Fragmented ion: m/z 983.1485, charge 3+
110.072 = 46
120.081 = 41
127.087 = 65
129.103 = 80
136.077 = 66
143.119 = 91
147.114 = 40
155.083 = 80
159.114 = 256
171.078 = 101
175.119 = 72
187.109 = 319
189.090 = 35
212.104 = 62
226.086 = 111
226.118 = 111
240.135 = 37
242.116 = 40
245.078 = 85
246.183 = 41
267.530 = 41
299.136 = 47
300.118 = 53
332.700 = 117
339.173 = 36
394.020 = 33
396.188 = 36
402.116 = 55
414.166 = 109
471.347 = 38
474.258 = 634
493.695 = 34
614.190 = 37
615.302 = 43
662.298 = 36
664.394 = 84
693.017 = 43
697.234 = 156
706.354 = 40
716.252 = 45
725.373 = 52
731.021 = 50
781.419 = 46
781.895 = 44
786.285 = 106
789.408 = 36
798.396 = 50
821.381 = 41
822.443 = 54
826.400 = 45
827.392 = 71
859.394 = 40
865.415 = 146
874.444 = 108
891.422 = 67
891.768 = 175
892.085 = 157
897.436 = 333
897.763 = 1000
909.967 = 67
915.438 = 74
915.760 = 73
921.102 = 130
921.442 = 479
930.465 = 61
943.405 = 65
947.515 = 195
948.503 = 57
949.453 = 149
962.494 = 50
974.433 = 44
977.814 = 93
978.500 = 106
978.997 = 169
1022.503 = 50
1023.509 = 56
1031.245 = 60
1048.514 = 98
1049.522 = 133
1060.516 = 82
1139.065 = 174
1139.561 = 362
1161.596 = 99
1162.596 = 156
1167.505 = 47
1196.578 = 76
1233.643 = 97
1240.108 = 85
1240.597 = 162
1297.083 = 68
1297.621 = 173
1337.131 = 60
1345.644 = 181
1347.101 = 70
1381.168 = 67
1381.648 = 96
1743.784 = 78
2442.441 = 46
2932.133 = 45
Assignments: 175.119: y1; 664.394: y5; 332.700: y5^2; 947.515: y8; 474.258: y8^2; 781.419: y14^2; 874.444: y15^2; 909.967: y16^2; 978.500: y17^2; 1139.065: y20^2; 1196.578: y21^2; 1240.108: y22^2; 1345.644: y24^2; 897.436: y24^3; 1381.168: y25^2; 187.109: b2; 1337.131: y24-17^2; 240.135: b3-18; 974.433: b10-18; 159.114: a2; 299.136: int(PNS); 414.166: int(PNSD); 110.072: imm H; 136.077: imm Y; 897.763: y24^3 13C; 978.997: y17^2 13C; 1139.561: y20^2 13C
Best hit: SVAPNSDGTYHAWLGVETDPADRGLYR (confidence 90%)
Mods: none
Chemical formula: C129H191N37O43
Bonds covered: 12 of 26
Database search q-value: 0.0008
Observed mass: 2946.424 Da
Order not shown by the fragments: S1-V2, P4-N5, G8-Y10, L14-D19, P20-D22, R23-Y26

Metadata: Species in the dataset: Anolis carolinensis and Pogona vitticeps. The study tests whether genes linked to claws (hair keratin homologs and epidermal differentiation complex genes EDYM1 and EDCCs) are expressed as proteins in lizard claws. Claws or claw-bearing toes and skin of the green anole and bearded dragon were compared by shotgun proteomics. Experimental condition: material: back skin. Enzyme: trypsin. Tandem mass spectra were obtained on Orbitrap Exploris 480 by means of HCD fragmentation.